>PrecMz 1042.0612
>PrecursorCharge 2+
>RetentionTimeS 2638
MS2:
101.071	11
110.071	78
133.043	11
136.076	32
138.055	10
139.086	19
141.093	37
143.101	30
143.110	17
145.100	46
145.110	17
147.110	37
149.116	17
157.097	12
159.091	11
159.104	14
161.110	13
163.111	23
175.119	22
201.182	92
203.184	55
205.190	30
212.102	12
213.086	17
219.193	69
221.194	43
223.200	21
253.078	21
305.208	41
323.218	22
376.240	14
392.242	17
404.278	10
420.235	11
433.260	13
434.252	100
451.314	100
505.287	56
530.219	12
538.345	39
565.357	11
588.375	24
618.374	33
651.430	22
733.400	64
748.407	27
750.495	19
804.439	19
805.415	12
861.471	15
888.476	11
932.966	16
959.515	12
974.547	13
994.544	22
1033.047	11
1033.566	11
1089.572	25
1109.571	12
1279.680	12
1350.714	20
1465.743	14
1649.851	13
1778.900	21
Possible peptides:
1) [iTRAQ8plex]-EAIDAGIDFVC[Carbamidomethyl]HK[iTRAQ8plex] - high
PTMs: an iTRAQ 8-plex tag on the N-terminus, carbamidomethylation on C11 and an iTRAQ 8-plex tag on K13
Theoretical neutral mass: 2082.1029 Da
Error: +2.4 ppm
Intensity explained: 39%
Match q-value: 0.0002
Taxon: Penaeus vannamei
Measured neutral mass: 2082.108 Da
Stretches of unproven order: F9-V10
Interpreted peaks: 451.314 [y1], 588.375 [y2], 748.407 [y3], 994.544 [y5], 1109.571 [y6], 1279.680 [y8], 1350.714 [y9], 1465.743 [y10], 1649.851 [y12], 434.252 [b1], 505.287 [b2], 618.374 [b3], 733.400 [b4], 804.439 [b5], 861.471 [b6], 974.547 [b7], 1089.572 [b8], 1033.047 [p-H2O++], 110.071 [H immonium], 133.043 [C(cam) immonium]

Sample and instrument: Derived from Penaeus vannamei. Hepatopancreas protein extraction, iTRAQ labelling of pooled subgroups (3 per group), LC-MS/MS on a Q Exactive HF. Recorded for this sample: material: hepatopancreas; treatment: white spot syndrome virus infection; time: 12 h post infection. Proteolysis was carried out with trypsin. The instrument in this experiment was Q Exactive HF.